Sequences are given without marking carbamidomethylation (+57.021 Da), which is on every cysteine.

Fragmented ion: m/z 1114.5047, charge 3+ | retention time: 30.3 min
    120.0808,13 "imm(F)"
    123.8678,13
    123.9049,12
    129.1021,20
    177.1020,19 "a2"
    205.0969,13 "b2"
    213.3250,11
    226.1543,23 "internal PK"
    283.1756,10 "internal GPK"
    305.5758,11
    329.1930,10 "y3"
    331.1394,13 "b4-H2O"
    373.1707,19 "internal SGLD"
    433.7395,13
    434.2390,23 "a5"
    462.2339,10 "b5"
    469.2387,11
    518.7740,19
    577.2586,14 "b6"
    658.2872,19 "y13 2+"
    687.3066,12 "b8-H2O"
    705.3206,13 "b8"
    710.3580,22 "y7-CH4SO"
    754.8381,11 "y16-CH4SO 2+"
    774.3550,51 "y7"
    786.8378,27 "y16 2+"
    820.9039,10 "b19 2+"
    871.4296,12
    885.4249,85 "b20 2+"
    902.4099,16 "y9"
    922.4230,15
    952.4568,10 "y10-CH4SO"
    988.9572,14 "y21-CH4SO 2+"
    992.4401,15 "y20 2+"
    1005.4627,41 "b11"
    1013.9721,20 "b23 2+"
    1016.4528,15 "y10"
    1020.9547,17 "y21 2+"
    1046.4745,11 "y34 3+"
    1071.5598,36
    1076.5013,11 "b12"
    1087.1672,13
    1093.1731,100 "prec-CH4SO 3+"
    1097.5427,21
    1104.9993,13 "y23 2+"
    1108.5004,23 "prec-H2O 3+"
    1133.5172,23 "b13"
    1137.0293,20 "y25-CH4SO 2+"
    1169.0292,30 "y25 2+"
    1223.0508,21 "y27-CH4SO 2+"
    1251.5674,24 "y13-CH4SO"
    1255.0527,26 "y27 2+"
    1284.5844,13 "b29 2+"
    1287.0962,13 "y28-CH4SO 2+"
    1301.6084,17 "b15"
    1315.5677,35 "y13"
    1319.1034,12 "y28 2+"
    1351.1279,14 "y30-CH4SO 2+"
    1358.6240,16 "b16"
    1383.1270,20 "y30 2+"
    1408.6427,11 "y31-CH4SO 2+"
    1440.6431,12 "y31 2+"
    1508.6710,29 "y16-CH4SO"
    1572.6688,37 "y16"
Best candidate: GFSGLDGAKGDAGPAGPKGEP[Oxidation]GSP[Oxidation]GENGAP[Oxidation]GQM[Oxidation]GPR 35% or anything else 65%

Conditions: Taxonomy: Mus musculus. Sample conditions: treatment: pulsed SILAC heavy lysine diet. Digestion of the proteins employed trypsin. Fragmentation type: HCD.